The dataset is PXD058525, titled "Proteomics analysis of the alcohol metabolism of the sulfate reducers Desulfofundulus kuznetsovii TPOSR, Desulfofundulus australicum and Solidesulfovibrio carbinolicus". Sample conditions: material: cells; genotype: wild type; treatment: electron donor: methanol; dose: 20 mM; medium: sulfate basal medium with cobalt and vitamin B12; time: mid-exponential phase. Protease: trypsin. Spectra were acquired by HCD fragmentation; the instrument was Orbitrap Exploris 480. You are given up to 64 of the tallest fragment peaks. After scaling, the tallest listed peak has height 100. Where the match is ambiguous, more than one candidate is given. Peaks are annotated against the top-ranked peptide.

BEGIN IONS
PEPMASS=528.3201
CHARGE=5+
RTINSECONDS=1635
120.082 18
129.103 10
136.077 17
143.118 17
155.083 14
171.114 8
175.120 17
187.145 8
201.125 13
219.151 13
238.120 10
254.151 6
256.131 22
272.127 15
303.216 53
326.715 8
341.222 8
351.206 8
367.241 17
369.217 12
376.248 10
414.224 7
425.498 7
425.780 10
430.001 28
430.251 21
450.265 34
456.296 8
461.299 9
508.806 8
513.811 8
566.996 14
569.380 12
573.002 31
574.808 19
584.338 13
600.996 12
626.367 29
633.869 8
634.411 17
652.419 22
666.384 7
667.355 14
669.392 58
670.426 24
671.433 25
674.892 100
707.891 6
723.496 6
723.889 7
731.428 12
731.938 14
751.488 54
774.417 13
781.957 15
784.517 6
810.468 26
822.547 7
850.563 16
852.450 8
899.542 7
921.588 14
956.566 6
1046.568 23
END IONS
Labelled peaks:
- 175.12: y(1)
- 303.22: y(2)
- 513.81: y(8)++
- 626.37: y(10)++
- 674.89: y(11)++
- 450.27: y(11)+++
- 731.43: y(12)++
- 781.96: y(13)++
- 810.47: y(14)++
- 573.00: y(15)+++
- 367.24: b(3)
- 652.42: b(6)
- 326.72: b(6)++
- 751.49: b(7)
- 376.25: b(7)++
- 850.56: b(8)
- 425.78: b(8)++
- 921.59: b(9)
- 461.30: b(9)++
- 666.38: y(11)-NH3++
- 634.41: b(6)-H2O
- 723.50: a(7)
- 143.12: int VA-CO
- 155.08: int PG
- 171.11: int VA
- 201.13: int TV
- 238.12: int PGT-H2O
- 256.13: int PGT
- 369.22: int PGTL
Possible identities:
* LRPALTVVAPGTLPPQIRPIEDKR | very high
Mods: none
Chemical formula: C119H205N35O32
Theoretical neutral mass: 2636.5490 Da
Mass error: +5.7 ppm
Share of listed intensity explained: 56%
Backbone bonds with an ion: 13 of 23
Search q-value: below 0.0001
Protein match: Phenylacetate--CoA ligase family protein (C3Y92_07680, A0A4P6HKR7)
Location: 395-418
Neutral mass: 2636.564 Da
Further peaks fit a co-eluting peptide: VGDITLAPIR [z=2] - b(3) 272.13, y(4) 456.30, y(5) 569.38, y(6) 670.43